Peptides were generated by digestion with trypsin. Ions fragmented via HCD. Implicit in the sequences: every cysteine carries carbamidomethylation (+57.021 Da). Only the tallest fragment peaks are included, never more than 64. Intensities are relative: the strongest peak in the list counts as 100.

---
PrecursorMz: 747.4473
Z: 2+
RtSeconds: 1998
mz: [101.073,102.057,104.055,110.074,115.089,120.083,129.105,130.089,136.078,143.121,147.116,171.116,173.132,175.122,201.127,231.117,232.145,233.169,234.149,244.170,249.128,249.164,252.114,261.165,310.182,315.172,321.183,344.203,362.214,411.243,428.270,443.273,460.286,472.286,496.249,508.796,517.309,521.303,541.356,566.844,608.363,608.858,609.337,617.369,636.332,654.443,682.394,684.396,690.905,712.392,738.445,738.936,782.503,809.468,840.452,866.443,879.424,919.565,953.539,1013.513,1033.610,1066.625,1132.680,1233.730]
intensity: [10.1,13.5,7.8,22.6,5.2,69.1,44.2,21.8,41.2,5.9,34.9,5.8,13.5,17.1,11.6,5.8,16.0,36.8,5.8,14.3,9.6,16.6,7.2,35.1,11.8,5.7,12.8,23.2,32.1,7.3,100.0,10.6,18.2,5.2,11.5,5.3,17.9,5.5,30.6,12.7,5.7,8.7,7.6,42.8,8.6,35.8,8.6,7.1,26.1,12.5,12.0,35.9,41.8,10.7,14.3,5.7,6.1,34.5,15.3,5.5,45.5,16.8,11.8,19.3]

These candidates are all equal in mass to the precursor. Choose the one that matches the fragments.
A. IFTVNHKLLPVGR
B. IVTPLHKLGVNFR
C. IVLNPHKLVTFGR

Candidate A. Matched b and y ions stand at 18 for A, 2 for B and 3 for C.

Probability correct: 99%
Annotated peaks:
428.27  y4
120.08  imm. F
1033.61  y9
617.37  y11(2+)
782.50  y7
233.17  a2
738.94  p-NH3(2+)
654.44  y6
261.17  b2
919.57  y8
362.21  b3
541.36  y5
690.91  y12(2+)
344.20  b3-H2O
110.07  imm. H
1233.73  y11
460.29  y8(2+)
517.31  y9(2+)
175.12  y1
1066.63  b9
232.15  y2
953.54  b8
840.45  b7
566.84  y10(2+)
712.39  b6
738.45  p-H2O(2+)
1132.68  y10
443.27  b4-H2O
608.86  y11-NH3(2+)
682.39  y12-NH3(2+)
411.24  y4-NH3
608.36  y11-H2O(2+)
508.80  y9-NH3(2+)